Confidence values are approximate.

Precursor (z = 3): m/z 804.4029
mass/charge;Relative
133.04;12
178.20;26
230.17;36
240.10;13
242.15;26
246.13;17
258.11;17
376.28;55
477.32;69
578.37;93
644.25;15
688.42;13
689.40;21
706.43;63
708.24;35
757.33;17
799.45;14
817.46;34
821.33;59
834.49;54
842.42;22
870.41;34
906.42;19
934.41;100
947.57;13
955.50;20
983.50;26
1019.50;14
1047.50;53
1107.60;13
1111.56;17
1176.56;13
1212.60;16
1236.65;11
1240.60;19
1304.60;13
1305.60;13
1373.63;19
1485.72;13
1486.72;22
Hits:
1) M[+15.9949]RDC[+57.0215]ELLLQEC[+57.0215]IQQTTK[+229.1629], probability 99%
Chemical formula: C96[13C]4H172N27[15N]O34S3; Bond coverage: 12 of 16; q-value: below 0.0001; Protein match: SEC14-like protein 2 (Sec14l2, Q99J08)
Assigned peaks:
imm C(cam) 133.04
intact tag 230.17
internal QE-H2O 240.10
internal LQ 242.15
internal QE 258.11
y1 376.28
y2 477.32
y3 578.37
b5-CH4SO 644.25
y4-H2O 688.42
y4-NH3 689.40
y4 706.43
b5 708.24
b6-CH4SO 757.33
y5-NH3 817.46
b6 821.33
y5 834.49
b7-CH4SO 870.41
a7 906.42
b7 934.41
y6 947.57
b8-CH4SO 983.50
a8 1019.50
b8 1047.50
y7 1107.60
b9-CH4SO 1111.56
y8 1236.65
b10-CH4SO 1240.60
b10 1304.60
b10 M+1 1305.60

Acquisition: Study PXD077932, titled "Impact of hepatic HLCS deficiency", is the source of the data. Sample from Mus musculus. The sample: run type: fraction series; material: liver; genotype: Hlcs floxed; time: 24 h fasted; tmt mix: eGFP-injected control and iCre-injected Hlcs liver knockout; fraction: 20. Enzyme used for proteolysis: trypsin. Instrument used: Orbitrap Fusion Lumos. Fragmentation used: HCD.